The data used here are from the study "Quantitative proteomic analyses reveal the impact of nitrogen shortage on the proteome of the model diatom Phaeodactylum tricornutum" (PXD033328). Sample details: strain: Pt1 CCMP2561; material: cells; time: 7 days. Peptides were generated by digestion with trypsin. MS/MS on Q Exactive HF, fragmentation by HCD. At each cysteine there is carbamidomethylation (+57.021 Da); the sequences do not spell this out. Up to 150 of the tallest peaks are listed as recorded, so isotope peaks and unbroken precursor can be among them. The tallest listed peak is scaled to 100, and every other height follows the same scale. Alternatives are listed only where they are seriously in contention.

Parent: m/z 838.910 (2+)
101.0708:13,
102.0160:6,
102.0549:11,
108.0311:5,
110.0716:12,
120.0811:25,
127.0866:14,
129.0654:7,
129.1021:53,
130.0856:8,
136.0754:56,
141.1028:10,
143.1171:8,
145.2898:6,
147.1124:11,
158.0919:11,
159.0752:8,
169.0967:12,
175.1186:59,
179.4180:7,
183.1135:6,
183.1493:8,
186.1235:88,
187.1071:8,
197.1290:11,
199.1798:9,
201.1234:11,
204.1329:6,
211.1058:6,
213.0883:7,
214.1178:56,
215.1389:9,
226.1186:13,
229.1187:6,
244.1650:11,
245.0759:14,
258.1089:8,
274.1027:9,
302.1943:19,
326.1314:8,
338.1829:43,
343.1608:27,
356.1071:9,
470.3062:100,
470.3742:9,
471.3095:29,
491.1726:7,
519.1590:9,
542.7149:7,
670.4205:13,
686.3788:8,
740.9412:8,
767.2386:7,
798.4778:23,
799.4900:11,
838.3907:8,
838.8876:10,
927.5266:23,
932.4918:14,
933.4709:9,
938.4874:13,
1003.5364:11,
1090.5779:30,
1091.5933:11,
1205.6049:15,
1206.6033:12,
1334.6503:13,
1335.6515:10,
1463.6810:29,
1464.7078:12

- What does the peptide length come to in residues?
  It contains 14 residues.

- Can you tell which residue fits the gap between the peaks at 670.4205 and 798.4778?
  The residue mass of glutamine (Q) is 128.0586, which matches the gap of 128.0573.

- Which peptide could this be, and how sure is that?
  NVEEDYEQSIPVVR
Confidence: 0.99

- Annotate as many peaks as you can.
  175.12 → y1
470.31 → y4
670.42 → y6
798.48 → y7
927.53 → y8
1090.58 → y9
1205.60 → y10
1334.65 → y11
1463.68 → y12
214.12 → b2
343.16 → b3
158.09 → y1-NH3
326.13 → b3-NH3
186.12 → a2
183.11 → int(SI-H2O)
197.13 → int(PV)
201.12 → int(SI)
211.11 → int(VE-H2O)
229.12 → int(VE)
245.08 → int(ED)
258.11 → int(EQ)
101.07 → immonium Q
102.05 → immonium E
136.08 → immonium Y
471.31 → y4 iso1
1206.60 → y10 iso1
1335.65 → y11 iso1

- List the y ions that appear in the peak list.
  y1, y4, y6, y7, y8, y9, y10, y11 and y12.